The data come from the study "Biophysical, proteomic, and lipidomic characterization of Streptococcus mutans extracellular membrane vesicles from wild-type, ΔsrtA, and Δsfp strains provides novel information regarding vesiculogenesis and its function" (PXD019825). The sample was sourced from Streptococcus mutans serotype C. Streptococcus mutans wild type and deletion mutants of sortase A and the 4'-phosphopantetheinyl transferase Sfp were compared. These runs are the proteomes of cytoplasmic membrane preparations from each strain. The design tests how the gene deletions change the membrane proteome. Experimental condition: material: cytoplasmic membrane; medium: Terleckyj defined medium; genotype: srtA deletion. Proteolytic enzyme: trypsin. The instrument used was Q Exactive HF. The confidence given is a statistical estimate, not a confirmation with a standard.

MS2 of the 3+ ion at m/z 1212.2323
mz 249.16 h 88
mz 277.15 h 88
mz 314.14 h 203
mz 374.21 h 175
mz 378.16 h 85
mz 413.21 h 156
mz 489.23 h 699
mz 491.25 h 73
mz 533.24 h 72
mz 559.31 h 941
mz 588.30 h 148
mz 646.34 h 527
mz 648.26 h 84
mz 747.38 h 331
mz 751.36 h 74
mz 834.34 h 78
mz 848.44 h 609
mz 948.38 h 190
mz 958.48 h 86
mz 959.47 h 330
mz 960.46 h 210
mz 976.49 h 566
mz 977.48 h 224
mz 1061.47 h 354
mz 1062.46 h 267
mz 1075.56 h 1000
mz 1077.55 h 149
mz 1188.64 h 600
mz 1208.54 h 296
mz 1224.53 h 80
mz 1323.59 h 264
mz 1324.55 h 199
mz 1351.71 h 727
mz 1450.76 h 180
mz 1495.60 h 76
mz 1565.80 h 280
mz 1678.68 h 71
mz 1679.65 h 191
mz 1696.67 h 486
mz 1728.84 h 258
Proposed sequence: KTMGDDWNLFDGDSNPLYDVYIVQTTSPSEVK
Confidence: very high, 99%
Also possible: none
Monoisotopic mass: 3633.6821 Da; Explained intensity: 90%; Bonds covered: 20 of 31; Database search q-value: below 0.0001; Source protein: Cell division protein FtsX (ftsX, A0AAX1K357); Position in protein: 120-151; Neutral mass: 3633.675 Da; Order not shown by the fragments: K1-D5, G12-D13, S14-N15, P16-L17, P28-K32
Peaks accounted for: 249.16 internal LY-CO; 277.15 internal LY; 314.14 internal PSE; 374.21 internal PLY; 378.16 internal YDV; 413.21 internal PSEV; 489.23 internal PLYD; 491.25 internal LYDV; 533.24 b5; 559.31 y5; 588.30 internal PLYDV; 646.34 y6; 648.26 b6; 747.38 y7; 834.34 b7; 848.44 y8; 948.38 b8; 958.48 y9-H2O; 959.47 y9-NH3; 976.49 y9; 1061.47 b9; 1075.56 y10; 1188.64 y11; 1208.54 b10; 1323.59 b11; 1351.71 y12; 1450.76 y13; 1495.60 b13; 1565.80 y14; 1678.68 b15-H2O; 1679.65 b15-NH3; 1696.67 b15; 1728.84 y15